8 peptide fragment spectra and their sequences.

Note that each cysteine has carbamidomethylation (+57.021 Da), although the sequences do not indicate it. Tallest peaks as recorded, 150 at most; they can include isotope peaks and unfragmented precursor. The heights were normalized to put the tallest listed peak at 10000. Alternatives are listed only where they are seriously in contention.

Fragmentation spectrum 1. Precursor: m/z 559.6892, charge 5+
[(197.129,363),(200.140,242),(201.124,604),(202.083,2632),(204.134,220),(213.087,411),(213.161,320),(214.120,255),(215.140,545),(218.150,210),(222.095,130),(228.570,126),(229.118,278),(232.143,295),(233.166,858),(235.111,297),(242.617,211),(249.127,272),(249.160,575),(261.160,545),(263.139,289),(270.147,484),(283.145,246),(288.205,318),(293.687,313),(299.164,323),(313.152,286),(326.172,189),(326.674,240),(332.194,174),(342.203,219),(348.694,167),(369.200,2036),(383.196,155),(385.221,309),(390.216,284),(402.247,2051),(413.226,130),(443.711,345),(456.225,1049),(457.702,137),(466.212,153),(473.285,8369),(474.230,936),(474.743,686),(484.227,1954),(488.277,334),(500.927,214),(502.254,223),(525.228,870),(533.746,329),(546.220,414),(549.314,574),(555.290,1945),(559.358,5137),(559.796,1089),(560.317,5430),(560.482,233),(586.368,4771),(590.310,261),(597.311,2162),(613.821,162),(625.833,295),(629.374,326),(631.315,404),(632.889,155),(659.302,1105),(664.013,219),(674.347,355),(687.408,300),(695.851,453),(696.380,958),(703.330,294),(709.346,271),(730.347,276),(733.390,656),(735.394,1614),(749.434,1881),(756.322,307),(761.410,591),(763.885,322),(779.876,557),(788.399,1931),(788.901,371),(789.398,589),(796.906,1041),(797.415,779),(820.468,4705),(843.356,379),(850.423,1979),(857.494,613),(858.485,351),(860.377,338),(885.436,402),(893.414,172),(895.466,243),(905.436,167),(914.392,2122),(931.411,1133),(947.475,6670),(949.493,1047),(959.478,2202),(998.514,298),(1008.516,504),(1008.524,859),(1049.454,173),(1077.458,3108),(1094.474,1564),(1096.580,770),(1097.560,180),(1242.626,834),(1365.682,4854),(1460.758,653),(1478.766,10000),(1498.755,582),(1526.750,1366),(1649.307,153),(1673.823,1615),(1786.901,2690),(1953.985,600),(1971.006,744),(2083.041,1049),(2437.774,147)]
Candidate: SRPDVPHPDIQFHFLPSQVIDHGR
Confidence: 99%
Next best: n/a
Source protein: Choline dehydrogenase (chdh, E7EY13) | Order not fixed by the main ion series: S1-D4, H7-Q11, F12-H13, P16-S17, G23-R24
Ions assigned:
b15	1786.90
y5	597.31
y3	369.20
y4	484.23
b5	555.29
b14	1673.82
b13	1526.75
b4	456.23
y6	696.38
y9	1008.52
b11	1242.63
b17	1971.01
a13	1498.76
b15-NH3++	885.44
b13++	763.89
y11-H2O++	625.83
y2	232.14
b6++	326.67
y4++	242.62
y6++	348.69
y4-H2O	466.21

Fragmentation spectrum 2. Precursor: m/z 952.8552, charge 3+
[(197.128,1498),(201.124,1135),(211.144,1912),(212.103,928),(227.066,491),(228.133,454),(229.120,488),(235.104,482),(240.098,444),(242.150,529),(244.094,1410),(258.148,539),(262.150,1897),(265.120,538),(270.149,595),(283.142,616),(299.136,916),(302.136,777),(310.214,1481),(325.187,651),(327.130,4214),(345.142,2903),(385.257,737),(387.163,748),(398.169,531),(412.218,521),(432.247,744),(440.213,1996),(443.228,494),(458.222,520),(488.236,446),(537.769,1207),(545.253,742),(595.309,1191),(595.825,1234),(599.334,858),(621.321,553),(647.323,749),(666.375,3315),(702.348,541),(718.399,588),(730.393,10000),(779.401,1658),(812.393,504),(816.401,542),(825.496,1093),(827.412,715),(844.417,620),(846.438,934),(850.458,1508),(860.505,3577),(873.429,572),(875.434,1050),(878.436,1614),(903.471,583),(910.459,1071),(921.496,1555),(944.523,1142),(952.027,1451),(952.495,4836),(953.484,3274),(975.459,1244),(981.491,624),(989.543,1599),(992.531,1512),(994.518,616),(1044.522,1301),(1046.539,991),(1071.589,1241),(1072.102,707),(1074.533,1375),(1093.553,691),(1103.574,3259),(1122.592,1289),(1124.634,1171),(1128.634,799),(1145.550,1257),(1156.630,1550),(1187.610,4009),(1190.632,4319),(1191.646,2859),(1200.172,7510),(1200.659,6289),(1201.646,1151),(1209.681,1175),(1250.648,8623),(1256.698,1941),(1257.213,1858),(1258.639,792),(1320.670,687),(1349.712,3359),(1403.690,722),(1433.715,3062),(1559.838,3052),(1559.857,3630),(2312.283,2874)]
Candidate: DAGTISGLNVLRIINEPTAAAIAYGLDK
Confidence: 90%
Next best: n/a
Order not fixed by the main ion series: D1-G3, G7-L8, N9-R12, N15-E16, P17-T18, A21-A23, G25-K28
Ions assigned:
y23++	1200.17
y12	1190.63
b4-H2O	327.13
y14	1433.72
b4	345.14
y22	2312.28
b5-H2O	440.21
y24++	1256.70
y9	921.50
y22++	1156.63
y10	992.53
y8	850.46
b3	244.09
b23-H2O++	1122.59
y20++	1071.59
y12++	595.83
y5	595.31
b10-H2O	910.46
b12++	599.33
y4	432.25
b6	545.25
y9-H2O	903.47
internal PTAAA	412.22
b5	458.22
b9-NH3	812.39

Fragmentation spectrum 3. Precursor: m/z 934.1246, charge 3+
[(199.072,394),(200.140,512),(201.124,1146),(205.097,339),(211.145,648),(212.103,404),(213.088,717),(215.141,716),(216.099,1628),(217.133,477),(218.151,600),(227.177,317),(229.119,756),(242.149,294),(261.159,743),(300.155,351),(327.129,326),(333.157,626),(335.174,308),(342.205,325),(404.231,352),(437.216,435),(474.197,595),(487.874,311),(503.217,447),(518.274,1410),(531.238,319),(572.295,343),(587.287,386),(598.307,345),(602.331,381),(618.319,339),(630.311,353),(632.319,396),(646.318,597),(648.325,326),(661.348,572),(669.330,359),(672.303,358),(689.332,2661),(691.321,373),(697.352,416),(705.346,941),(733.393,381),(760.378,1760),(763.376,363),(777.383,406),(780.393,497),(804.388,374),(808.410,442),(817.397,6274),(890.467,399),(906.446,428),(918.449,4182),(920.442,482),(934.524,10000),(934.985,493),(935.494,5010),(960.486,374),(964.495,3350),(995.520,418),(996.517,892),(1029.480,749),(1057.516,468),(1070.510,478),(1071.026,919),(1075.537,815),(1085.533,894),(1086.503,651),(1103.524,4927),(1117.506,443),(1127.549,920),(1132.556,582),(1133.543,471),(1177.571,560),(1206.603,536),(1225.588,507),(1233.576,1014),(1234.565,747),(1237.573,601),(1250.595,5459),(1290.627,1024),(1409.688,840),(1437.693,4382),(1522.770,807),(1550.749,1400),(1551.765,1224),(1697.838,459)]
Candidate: SGAFGQLFRPDNFIFGQTGAGNNWAK
Confidence: 99%
Next best: n/a
Source protein: Tubulin beta chain (tubb6, A0A0R4IXC8) | Order not fixed by the main ion series: S1-A3, F4-L7, P10-N12, G16-Q17, A25-K26
Ions assigned:
y8	817.40
y12	1250.60
y11	1103.52
b13	1437.69
y9	918.45
b9	964.50
y6	689.33
y7	760.38
b3	216.10
y4	518.27
y2-NH3	201.12
b12	1290.63
y12-NH3	1233.58
y11-H2O	1085.53
y10-NH3	1029.48
internal LF	261.16
internal PD	213.09
y11-NH3	1086.50
internal FGQ	333.16
y2	218.15
internal PDNF	474.20
y2-H2O	200.14
y19++	1070.51
b22-NH3++	1133.54
b15	1697.84
b8	808.41
y5	632.32
internal PDNFI	587.29
y15-NH3++	804.39
y6-NH3	672.30
y3	404.23
internal FG	205.10
internal PDN	327.13
internal QL	242.15

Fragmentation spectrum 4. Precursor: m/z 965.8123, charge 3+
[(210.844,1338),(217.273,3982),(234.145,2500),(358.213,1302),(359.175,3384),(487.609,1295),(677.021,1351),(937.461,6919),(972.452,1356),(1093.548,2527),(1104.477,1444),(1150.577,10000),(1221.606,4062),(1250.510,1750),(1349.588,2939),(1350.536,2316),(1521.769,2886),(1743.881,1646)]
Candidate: NMITGTSQADCAVLIVAGGVGEFEAGISK
Confidence: 90%
Next best: n/a
Source protein: Elongation factor 1-alpha (eef1a, Q92005) | Order not fixed by the main ion series: N1-I3, T4-A12, L14-V16, G19-V20, G21-I27, S28-K29
Ions assigned:
y12	1150.58
y9	937.46
y13	1221.61
b3	359.18
b13	1349.59
y11	1093.55
y2	234.15
b12	1250.51

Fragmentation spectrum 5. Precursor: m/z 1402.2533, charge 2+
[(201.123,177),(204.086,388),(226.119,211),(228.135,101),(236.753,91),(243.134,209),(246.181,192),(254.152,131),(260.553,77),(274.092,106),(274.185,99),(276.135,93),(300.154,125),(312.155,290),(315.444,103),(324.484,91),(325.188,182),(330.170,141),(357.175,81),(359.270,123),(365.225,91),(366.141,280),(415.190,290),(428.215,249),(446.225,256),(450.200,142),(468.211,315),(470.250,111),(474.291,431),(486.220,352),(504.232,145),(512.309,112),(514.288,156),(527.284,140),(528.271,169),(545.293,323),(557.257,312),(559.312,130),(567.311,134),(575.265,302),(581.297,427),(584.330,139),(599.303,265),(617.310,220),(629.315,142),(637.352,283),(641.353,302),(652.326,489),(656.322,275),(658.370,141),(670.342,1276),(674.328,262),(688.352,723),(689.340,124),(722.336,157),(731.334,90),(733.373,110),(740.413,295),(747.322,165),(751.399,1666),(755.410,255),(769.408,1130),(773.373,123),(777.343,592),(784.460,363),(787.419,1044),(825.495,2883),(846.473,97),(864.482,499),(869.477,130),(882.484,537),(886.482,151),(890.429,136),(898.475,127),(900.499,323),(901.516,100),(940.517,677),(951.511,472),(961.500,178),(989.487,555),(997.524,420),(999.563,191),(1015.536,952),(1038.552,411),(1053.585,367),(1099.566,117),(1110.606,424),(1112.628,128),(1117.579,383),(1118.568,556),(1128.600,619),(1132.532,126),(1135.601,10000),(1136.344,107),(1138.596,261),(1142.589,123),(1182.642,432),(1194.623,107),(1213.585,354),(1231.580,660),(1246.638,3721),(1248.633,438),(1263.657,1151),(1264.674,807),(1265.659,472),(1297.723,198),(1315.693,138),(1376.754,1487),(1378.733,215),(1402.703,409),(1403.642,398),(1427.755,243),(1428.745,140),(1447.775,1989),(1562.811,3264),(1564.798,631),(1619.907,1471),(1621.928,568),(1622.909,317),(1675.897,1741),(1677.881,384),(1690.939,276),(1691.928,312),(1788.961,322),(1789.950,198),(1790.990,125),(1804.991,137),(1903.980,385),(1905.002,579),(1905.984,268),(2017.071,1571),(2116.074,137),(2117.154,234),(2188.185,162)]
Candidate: EISSSLAVLDLIDAIQPSSINYDLVK
Confidence: 99%
Next best: n/a
Source protein: Plastin-3 (pls3, Q6DG81) | Order not fixed by the main ion series: E1-I2, V25-K26
Ions assigned:
y10	1135.60
y11-NH3	1246.64
y14	1562.81
y13	1447.78
y15	1675.90
y6	751.40
y18	2017.07
y12	1376.75
b7-H2O	670.34
y11	1263.66
b8-H2O	769.41
b8	787.42
b10	1015.54
b7	688.35
b11	1128.60
y10-NH3	1118.57
b9-H2O	882.48
y7	864.48
y8	951.51
y4	474.29
b11-H2O	1110.61
b10-H2O	997.52
y9	1038.55
y17	1903.98
y10-H2O	1117.58
b5-H2O	486.22
b9	900.50
y16	1788.96
b3-H2O	312.16
y5	637.35
b6-H2O	599.30
internal DAIQ	428.22
b14	1427.76
b6	617.31
internal QP	226.12
b2	243.13
y16 iso1	1789.95
y2	246.18
internal IS	201.12
y16-NH3++	886.48
b5	504.23
b3	330.17
internal IDA	300.15
y3	359.27
y6-H2O	733.37
internal IN	228.14
y7-H2O	846.47

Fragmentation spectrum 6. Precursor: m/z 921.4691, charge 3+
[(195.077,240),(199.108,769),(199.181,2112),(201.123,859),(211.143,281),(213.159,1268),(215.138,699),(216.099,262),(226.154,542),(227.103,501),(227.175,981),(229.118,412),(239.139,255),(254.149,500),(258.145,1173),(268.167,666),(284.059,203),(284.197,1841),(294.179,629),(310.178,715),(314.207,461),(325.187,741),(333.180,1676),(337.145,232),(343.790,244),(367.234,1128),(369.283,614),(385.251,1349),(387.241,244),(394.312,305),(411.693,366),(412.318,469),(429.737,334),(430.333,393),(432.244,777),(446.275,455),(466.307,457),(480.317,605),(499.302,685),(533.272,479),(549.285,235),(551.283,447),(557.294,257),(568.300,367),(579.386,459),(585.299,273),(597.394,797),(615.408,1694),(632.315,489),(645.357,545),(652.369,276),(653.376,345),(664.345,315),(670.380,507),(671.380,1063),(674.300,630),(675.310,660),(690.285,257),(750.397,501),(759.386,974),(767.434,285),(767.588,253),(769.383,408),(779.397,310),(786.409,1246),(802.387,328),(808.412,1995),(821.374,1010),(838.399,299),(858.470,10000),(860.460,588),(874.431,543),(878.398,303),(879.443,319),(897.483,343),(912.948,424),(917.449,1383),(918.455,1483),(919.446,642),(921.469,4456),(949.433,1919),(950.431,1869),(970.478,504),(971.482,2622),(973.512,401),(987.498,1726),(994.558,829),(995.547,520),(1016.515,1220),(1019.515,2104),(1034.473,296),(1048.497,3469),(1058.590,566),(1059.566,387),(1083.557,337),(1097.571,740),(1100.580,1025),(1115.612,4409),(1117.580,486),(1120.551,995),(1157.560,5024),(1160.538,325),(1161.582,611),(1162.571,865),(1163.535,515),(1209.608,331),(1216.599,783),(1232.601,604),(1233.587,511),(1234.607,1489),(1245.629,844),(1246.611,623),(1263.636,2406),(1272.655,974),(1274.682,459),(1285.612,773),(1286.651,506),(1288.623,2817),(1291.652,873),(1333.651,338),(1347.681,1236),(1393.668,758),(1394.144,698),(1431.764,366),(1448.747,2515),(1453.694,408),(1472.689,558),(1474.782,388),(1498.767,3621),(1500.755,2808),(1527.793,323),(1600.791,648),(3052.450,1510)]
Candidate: ILGTVGEPINPEAWQWYYNVVGEK
Confidence: 99%
Next best: n/a
Source protein: Propionate--CoA ligase (acss2, F1QAA7) | Order not fixed by the main ion series: T4-E7, I9-N10, P11-W14, N19-V20, G22-K24
Ions assigned:
y9	1157.56
p+++	921.47
y8	971.48
a2	199.18
y7	808.41
b3	284.20
y3	333.18
y2-H2O	258.15
b4-H2O	367.23
b2	227.18
b10	994.56
y4	432.24
y10	1285.61
internal PIN	325.19
y6	645.36
b7	670.38
b5-H2O	466.31
internal PINPE	551.28
y11-H2O	1453.69
b8	767.43
b7-H2O	652.37

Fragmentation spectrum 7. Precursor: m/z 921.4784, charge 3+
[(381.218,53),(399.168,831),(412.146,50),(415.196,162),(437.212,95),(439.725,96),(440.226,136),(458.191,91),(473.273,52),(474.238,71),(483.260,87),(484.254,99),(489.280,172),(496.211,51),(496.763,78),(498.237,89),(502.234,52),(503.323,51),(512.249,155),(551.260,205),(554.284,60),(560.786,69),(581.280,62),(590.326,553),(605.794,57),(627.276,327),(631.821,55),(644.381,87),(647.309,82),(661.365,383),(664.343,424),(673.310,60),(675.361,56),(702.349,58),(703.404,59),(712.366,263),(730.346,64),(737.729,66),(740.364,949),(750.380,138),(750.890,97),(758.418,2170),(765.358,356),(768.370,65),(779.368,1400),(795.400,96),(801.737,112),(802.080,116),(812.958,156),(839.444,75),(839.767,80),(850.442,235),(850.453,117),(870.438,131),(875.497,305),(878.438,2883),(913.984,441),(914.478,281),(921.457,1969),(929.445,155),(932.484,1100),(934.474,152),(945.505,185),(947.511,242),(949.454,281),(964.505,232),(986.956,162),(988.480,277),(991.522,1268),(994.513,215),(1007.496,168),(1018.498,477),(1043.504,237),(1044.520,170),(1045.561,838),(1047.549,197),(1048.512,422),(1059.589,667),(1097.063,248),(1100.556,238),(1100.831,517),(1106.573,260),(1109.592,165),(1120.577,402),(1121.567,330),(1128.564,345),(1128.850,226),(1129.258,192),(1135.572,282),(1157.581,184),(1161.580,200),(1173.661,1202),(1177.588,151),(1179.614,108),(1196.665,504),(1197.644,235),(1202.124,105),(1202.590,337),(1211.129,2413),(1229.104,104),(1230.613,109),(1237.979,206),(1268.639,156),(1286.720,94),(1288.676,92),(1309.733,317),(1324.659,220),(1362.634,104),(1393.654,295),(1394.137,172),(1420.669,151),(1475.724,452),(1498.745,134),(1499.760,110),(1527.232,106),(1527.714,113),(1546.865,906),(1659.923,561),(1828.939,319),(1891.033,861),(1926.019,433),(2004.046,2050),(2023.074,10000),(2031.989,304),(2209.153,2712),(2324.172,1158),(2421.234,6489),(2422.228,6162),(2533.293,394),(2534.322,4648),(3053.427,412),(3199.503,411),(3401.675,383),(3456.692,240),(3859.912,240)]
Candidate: VELPDWPVSDDTVLHLATAEALATAK
Confidence: 90%
Next best: n/a
Source protein: ADP-ribosylarginine hydrolase (adprh, Q6DBR3) | Order not fixed by the main ion series: V1-E2, S9-D10, D11-V13, L16-A17, T18-A19, E20-A21, L22-K26
Ions assigned:
y20	2023.07
y23	2421.23
y23 iso1	2422.23
y24	2534.32
y21	2209.15
y23++	1211.13
y22	2324.17
b6	740.36
internal PDW	399.17
y11	1059.59
y12-NH3++	590.33
y12	1196.67
y18++	913.98
y19	1926.02
y23-NH3++	1202.59
b21-H2O++	1121.57
y13	1309.73
y9	875.50
y18++ iso1	914.48
a6	712.37
y16++	812.96
internal LPDW	512.25
y23-H2O++	1202.12
internal DWPV	498.24
b5	554.28
y7	703.40
y5	503.32

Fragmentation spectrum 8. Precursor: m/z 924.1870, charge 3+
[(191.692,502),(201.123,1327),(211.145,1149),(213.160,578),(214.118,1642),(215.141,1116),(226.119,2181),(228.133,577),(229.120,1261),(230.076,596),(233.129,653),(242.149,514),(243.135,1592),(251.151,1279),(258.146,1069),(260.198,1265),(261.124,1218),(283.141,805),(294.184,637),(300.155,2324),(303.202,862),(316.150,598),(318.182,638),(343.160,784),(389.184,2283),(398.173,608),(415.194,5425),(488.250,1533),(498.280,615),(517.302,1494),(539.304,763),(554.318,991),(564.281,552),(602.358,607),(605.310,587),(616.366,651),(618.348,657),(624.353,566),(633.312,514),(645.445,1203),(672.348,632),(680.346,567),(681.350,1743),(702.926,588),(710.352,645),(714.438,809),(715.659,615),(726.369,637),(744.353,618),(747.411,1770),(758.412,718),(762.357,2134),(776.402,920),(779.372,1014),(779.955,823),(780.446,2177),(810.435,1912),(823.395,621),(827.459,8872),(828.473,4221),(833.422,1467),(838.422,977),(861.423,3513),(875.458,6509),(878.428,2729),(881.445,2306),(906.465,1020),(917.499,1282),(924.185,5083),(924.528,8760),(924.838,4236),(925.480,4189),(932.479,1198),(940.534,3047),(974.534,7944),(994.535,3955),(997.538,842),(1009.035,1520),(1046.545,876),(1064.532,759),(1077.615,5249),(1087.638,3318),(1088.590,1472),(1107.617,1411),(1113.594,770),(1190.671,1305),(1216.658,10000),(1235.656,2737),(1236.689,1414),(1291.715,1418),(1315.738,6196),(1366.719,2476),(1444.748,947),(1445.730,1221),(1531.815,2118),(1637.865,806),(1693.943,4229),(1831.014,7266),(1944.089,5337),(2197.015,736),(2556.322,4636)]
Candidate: RWLPAGEALLQMITIHLPSPVTAQK
Confidence: 90%
Next best: n/a
Source protein: Elongation factor 2b (eef2b, Q6P3J5) | Order not fixed by the main ion series: R1-A5, G6-E7, P18-K25
Ions assigned:
y8	827.46
b16	1831.01
b17	1944.09
y10	1077.62
p+++	924.19
b15	1693.94
b9	994.54
y9	940.53
b12	1366.72
b8	881.45
internal PAG	226.12
b7	810.44
y12	1291.72
b10	1107.62
y11	1190.67
y2-NH3	258.15
b10++	554.32
y10++	539.30
b11++	618.35
y13++	702.93
b5	624.35

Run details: Sample origin: Danio rerio. The peptides result from digestion with trypsin. These spectra were measured on Q Exactive HF. Fragment m/z values are singly charged equivalents where a charge could be assigned, and as recorded otherwise.